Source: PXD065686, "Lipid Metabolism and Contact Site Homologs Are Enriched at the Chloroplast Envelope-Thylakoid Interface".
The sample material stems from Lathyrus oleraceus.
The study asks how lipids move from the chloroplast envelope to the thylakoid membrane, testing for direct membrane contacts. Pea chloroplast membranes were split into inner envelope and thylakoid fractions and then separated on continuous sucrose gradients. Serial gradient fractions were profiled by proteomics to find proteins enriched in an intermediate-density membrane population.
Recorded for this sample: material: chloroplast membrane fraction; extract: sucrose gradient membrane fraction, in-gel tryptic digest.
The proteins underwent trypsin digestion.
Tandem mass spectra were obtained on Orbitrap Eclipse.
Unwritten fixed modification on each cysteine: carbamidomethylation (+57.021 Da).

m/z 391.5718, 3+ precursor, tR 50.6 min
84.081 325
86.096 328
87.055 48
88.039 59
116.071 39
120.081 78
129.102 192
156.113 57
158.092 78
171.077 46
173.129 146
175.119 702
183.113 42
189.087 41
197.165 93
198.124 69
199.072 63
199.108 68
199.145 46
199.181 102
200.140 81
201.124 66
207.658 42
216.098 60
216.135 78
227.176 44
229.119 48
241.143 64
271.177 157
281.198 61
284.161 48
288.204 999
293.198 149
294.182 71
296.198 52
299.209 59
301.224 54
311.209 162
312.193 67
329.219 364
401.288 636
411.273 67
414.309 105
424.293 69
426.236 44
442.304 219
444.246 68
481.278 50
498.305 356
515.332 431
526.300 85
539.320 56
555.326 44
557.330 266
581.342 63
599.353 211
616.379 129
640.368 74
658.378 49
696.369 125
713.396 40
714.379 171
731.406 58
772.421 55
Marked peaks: y_1 = 175.119, y_2 = 288.204, y_3 = 401.288, y_4 = 515.332, y_5 = 616.379, y_6 = 731.406, b_2 = 216.135, b_3 = 329.219, b_4 = 442.304, b_5 = 557.330, b_6 = 658.378, b_7 = 772.421, y_1-NH3 = 158.092, y_2-NH3 = 271.177, y_4-NH3 = 498.305, y_5-NH3 = 599.353, y_6-H2O = 713.396, y_6-NH3 = 714.379, b_2-H2O = 198.124, b_2-NH3 = 199.108, b_3-H2O = 311.209, b_3-NH3 = 312.193, b_4-H2O = 424.293, b_5-H2O = 539.320, b_6-H2O = 640.368, a_3 = 301.224, a_4 = 414.309, internal SI-CO = 173.129, internal SI-H2O = 183.113, internal II-CO = 199.181, internal SI = 201.124, internal TN = 216.098, internal II = 227.176, internal ID = 229.119, K-NH3 immonium = 84.081, L/I immonium = 86.096, N immonium = 87.055, D immonium = 88.039
Interpretation: KSIIDTNIIR - near certain, 99%
Modified residues: none; Theoretical neutral mass: 1171.6925 Da; Error: +0.9 ppm; Backbone bonds with an ion: 8 of 9; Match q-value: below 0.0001; Neutral mass: 1171.694 Da